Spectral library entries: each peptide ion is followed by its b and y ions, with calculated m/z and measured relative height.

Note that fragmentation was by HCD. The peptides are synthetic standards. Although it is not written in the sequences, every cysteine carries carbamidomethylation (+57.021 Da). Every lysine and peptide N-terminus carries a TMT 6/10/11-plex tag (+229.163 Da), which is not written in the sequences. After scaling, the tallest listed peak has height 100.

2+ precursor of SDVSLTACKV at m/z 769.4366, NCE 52
317.202 | 16 (b1)
432.229 | 100 (b2)
475.344 | 4 (y2)
531.298 | 20 (b3)
618.330 | 25 (b4)
635.375 | 2 (y3)
706.412 | 2 (y4)
731.414 | 5 (b5)
832.461 | 2 (b6)

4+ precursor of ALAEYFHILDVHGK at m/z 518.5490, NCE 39
285.682 | 68 (y3²⁺)
301.207 | 6 (b1)
335.216 | 25 (y4²⁺)
376.276 | 8 (y1)
383.231 | 13 (y8³⁺)
392.729 | 6 (y5²⁺)
414.291 | 10 (b2)
433.297 | 100 (y2)
449.271 | 11 (y6²⁺)
485.328 | 16 (b3)
505.813 | 13 (y7²⁺)
531.284 | 30 (b7²⁺)
570.356 | 23 (y3)
574.343 | 9 (y8²⁺)
587.827 | 12 (b8²⁺)
614.371 | 46 (b4)
644.369 | 5 (b9²⁺)
701.882 | 37 (b10²⁺)
777.434 | 36 (b5)
784.451 | 7 (y5)
897.536 | 13 (y6)
924.503 | 40 (b6)

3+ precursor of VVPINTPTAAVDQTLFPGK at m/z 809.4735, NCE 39
265.679 | 4 (y3²⁺)
329.239 | 9 (b1)
376.276 | 12 (y1)
428.307 | 30 (b2)
433.297 | 9 (y2)
525.360 | 1 (b3)
530.350 | 100 (y3)
638.444 | 13 (b4)
677.418 | 34 (y4)
752.487 | 18 (b5)
790.502 | 8 (y5)
853.534 | 35 (b6)
891.550 | 4 (y6)
1019.609 | 2 (y7)
1051.635 | 3 (b8)
1122.672 | 5 (b9)
1134.636 | 3 (y8)
1193.709 | 8 (b10)
1292.778 | 4 (b11)
1407.804 | 3 (b12)

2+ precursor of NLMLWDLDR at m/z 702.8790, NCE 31
175.119 | 100 (y1)
290.146 | 5 (y2)
344.213 | 21 (b1)
403.230 | 100 (y3)
457.297 | 22 (b2)
518.257 | 4 (y4)
588.338 | 31 (b3)
701.422 | 39 (b4)
704.336 | 8 (y5)
817.420 | 9 (y6)
887.501 | 11 (b5)
948.461 | 13 (y7)
1002.528 | 59 (b6)
1061.545 | 9 (y8)
1115.612 | 7 (b7)
1230.639 | 25 (b8)

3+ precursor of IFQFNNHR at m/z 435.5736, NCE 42
156.593 | 4 (y2²⁺)
175.119 | 38 (y1)
312.178 | 14 (y2)
343.254 | 100 (b1)
426.221 | 13 (y3)
490.323 | 48 (b2)
540.264 | 14 (y4)
618.381 | 13 (b3)
687.332 | 6 (y5)